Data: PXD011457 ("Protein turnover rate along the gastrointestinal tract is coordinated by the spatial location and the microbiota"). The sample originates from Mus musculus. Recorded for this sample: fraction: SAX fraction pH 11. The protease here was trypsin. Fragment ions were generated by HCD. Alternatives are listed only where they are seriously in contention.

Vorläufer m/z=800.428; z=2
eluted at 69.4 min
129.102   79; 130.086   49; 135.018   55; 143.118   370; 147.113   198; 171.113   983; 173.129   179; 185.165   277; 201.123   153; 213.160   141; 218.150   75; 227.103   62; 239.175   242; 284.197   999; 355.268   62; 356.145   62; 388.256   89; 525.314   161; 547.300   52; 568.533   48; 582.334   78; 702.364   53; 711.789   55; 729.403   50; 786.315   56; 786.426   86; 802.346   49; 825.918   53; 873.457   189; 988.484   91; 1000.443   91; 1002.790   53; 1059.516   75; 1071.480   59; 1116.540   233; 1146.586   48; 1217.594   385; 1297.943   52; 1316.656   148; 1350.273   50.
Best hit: AVLVTGADSGFGHGLAK, probability 99%
Molecular formula: C71H114N20O22
Monoisotopic mass: 1598.8417 Da
Matched intensity: 78%
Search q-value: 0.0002
Source protein: Estradiol 17-beta-dehydrogenase 2 (Hsd17b2, P51658)
Species: Mus musculus
Neutral mass: 1598.841 Da
Peak labels:
129.102   79 y1-H2O; 130.086   49 y1-NH3; 135.018   55 none; 143.118   370 a2; 147.113   198 y1; 171.113   983 b2; 173.129   179 none; 185.165   277 int(VL-CO); 201.123   153 y2-NH3; 213.160   141 int(VL); 218.150   75 y2; 227.103   62 none; 239.175   242 none; 284.197   999 b3; 355.268   62 none; 356.145   62 none; 388.256   89 y4; 525.314   161 y5; 547.300   52 none; 568.533   48 none; 582.334   78 y6; 702.364   53 none; 711.789   55 none; 729.403   50 y7; 786.315   56 none; 786.426   86 y8; 802.346   49 none; 825.918   53 none; 873.457   189 y9; 988.484   91 y10; 1000.443   91 none; 1002.790   53 none; 1059.516   75 y11; 1071.480   59 none; 1116.540   233 y12; 1146.586   48 none; 1217.594   385 y13; 1297.943   52 none; 1316.656   148 y14; 1350.273   50 none.